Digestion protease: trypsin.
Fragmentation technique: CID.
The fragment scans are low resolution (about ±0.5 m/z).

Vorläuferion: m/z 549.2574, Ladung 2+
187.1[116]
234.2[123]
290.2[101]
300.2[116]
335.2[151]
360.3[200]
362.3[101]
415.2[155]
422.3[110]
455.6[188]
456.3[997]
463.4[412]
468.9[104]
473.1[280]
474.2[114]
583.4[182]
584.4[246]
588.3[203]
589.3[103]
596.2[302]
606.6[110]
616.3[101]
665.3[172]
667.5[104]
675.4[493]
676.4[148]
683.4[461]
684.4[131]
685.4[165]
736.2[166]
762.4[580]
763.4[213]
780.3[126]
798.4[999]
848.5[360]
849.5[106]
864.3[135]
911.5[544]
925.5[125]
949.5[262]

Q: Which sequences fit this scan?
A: GEIDSYAQSK (prob. 99%)

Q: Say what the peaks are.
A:
234.2,y2
362.3,y3
596.2,y5
683.4,y6
798.4,y7
911.5,y8
456.3,y8++
187.1,b2
300.2,b3
415.2,b4
665.3,b6
736.2,b7
864.3,b8
780.3,y7-H2O
684.4,y6 isotope

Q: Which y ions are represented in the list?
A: y2, y3, y5, y6, y7 and y8.

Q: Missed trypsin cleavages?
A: No site was missed.